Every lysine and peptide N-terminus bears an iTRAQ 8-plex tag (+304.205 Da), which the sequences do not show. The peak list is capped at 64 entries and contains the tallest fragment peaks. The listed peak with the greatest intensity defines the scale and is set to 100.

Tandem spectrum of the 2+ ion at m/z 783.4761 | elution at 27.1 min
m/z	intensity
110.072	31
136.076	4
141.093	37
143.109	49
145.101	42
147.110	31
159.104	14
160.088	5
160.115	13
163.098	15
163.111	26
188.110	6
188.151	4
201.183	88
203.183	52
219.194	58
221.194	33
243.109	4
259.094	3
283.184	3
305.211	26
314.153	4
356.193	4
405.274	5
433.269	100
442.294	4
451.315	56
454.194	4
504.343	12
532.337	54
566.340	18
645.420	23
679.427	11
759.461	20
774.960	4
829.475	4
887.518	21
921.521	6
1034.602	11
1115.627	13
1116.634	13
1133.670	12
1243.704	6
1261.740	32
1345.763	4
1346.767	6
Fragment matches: 451.315 -> y1; 566.340 -> y2; 679.427 -> y3; 921.521 -> y5; 1034.602 -> y6; 1133.670 -> y7; 433.269 -> b1; 532.337 -> b2; 645.420 -> b3; 759.461 -> b4; 887.518 -> b5; 1115.627 -> b7; 1116.634 -> y7-NH3; 405.274 -> a1; 504.343 -> a2; 774.960 -> precursor-NH3++; 305.211 -> whole tag
Candidates:
- QVLNQIDK - confident, 99%
Modified residues: only the fixed ones
Elemental formula: C55[13C]14H120N18[15N]2O20
Theoretical neutral mass: 1564.9398 Da
Mass error: -1.4 ppm
Explained intensity: 41%
Bonds covered: 7 of 7
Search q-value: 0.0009
Stretches of unproven order: none

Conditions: Sample conditions: organism: Mus musculus; strain: C57BL/6; material: circulating small extracellular vesicles from blood; extract: ultracentrifugation-purified small extracellular vesicles, tryptic peptides; diet: control diet and high fat diet samples mixed (iTRAQ). The peptides come from proteins digested with trypsin. Acquired on Q Exactive.